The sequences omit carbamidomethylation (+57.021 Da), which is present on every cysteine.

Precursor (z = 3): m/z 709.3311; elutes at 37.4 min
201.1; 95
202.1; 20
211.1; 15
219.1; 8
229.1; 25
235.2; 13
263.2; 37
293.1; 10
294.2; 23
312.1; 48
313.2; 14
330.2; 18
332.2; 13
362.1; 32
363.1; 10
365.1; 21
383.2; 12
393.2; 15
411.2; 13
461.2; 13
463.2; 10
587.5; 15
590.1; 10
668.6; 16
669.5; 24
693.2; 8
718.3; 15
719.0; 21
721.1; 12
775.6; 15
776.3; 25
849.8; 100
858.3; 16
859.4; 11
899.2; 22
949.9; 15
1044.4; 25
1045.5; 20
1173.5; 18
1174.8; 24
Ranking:
1. EVTVFDVYEGEHMEEGKK (prob. 0.99)
Calculated mass: 2124.9674 Da | Precursor error: +1.9 ppm | Explained intensity: 61% | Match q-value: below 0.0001 | Species: Bacillus subtilis | Residues whose order the peaks leave open: E1-V2, G10-E11, H12-E14, G16-K18
Identified fragments:
201.1; 95 (a2)
202.1; 20 (?)
211.1; 15 (b2-H2O)
219.1; 8 (?)
229.1; 25 (b2)
235.2; 13 (?)
263.2; 37 (?)
293.1; 10 (?)
294.2; 23 (?)
312.1; 48 (b3-H2O)
313.2; 14 (?)
330.2; 18 (b3)
332.2; 13 (y3)
362.1; 32 (?)
363.1; 10 (?)
365.1; 21 (?)
383.2; 12 (?)
393.2; 15 (?)
411.2; 13 (b4-H2O)
461.2; 13 (y4)
463.2; 10 (?)
587.5; 15 (y10^2+)
590.1; 10 (?)
668.6; 16 (y11^2+)
669.5; 24 (?)
693.2; 8 (?)
718.3; 15 (y12^2+)
719.0; 21 (?)
721.1; 12 (?)
775.6; 15 (?)
776.3; 25 (y13^2+)
849.8; 100 (y14^2+)
858.3; 16 (y7)
859.4; 11 (y7 13C)
899.2; 22 (y15^2+)
949.9; 15 (y16^2+)
1044.4; 25 (y9)
1045.5; 20 (y9 13C)
1173.5; 18 (y10)
1174.8; 24 (?)

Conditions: Sample from Bacillus subtilis subsp. subtilis NCIB 3610 = ATCC 6051 = DSM 10. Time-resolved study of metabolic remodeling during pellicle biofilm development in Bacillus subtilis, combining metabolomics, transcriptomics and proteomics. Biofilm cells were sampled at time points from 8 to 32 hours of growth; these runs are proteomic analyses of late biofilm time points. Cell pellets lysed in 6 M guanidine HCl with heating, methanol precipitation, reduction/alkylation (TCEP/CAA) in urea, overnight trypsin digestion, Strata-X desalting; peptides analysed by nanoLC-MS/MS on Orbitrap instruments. Experimental condition: strain: NCIB 3610; material: pellicle biofilm cells; time: 32 h. Proteins were proteolysed with trypsin. Fragmentation: HCD. MS2 resolution: low (0.5 m/z tolerance).